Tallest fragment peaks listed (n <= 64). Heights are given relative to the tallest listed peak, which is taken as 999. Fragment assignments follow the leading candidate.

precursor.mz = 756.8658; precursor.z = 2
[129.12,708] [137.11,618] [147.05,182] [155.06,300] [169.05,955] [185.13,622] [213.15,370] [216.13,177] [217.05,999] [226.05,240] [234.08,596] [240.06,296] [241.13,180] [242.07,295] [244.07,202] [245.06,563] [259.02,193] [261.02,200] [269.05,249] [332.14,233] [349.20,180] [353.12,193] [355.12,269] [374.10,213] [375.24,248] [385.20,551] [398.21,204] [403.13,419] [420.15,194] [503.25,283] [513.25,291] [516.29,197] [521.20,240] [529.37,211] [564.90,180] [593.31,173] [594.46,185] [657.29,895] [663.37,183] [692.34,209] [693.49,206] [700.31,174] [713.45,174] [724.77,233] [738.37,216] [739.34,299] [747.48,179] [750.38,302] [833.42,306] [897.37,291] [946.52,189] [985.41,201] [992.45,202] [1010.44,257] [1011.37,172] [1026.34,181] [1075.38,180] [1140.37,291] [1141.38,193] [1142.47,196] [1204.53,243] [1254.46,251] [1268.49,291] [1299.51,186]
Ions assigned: 137.11 is y1-H2O; 155.06 is y1; 217.05 is a2; 245.06 is b2; 269.05 is y2; 374.10 is b3; 398.21 is y3; 503.25 is b4; 516.29 is y4-H2O; 663.37 is y5; 700.31 is y11++; 750.38 is y6; 897.37 is y7; 992.45 is y8-H2O; 1010.44 is y8; 1011.37 is y8 13C; 1268.49 is y10
Peptide matches:
1) LMEEIM(ox)SEK(+8)ENK(+8): high, 99%
Formula: C49[13C]12H105N11[15N]4O24S2 | Calculated mass: 1511.7182 Da | Error: -0.8 ppm | Share of listed intensity explained: 29% | Bonds covered: 10 of 11 | Taxon: Homo sapiens | Precursor neutral mass: 1511.717 Da

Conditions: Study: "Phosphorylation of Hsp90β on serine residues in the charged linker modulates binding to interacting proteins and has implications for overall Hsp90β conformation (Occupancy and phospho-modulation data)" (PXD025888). This one is from Homo sapiens. Instrument = Orbitrap Fusion. Fragment m/z values are accurate only to about 0.5.